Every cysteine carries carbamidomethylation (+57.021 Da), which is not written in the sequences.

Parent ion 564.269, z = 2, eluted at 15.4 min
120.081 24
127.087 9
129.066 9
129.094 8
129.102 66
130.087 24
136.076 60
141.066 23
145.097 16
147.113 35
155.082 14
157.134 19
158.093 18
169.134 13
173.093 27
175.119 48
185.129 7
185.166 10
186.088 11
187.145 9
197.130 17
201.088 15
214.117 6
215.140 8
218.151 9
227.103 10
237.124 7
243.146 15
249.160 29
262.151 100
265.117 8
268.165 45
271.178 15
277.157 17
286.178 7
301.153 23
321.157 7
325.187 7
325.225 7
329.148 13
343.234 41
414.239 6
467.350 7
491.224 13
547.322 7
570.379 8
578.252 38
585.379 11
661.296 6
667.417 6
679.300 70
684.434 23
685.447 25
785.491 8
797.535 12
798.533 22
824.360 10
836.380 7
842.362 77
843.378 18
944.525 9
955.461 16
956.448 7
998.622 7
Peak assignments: 136.076 Y immonium; 145.097 a2; 155.082 b2-H2O; 158.093 y1-NH3; 173.093 b2; 175.119 y1; 187.145 TI-CO internal; 197.130 TI-H2O internal; 215.140 TI internal; 237.124 YT-CO internal; 249.160 IY-CO internal; 262.151 y2; 265.117 YT internal; 268.165 b3-H2O; 277.157 IY internal; 286.178 b3; 491.224 y5; 578.252 y6; 661.296 y7-H2O; 679.300 y7; 824.360 y8-H2O; 842.362 y8; 955.461 y9
Peptide call: ATIYTSGGDSR 99%
Mods: none
Elemental formula: C46H74N14O19
Share of listed intensity explained: 52%
Cleavages seen: 7 of 10
Stretches of unproven order: A1-T2, G7-D9

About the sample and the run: A chain-elongating enrichment culture dominated by Clostridium kluyveri was grown in batch bioreactors with ethanol as the only substrate (or with added acetate or butyrate) to test whether the catabolic stoichiometry shifts, for example to direct ethanol-to-hexanoate conversion. Whole-cell shotgun proteomics compared biomass from the inoculum with samples taken at the start of later metabolic phases of the ethanol-only batch, each injected in technical replicate. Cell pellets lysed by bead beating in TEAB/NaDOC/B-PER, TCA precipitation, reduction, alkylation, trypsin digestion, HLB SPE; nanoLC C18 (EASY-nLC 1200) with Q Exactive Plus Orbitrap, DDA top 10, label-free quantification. Conditions of this sample: organism: Clostridium kluyveri-dominated enrichment culture; material: cell pellet; medium: mineral medium. For digestion, trypsin was used. How were the ions fragmented? By HCD.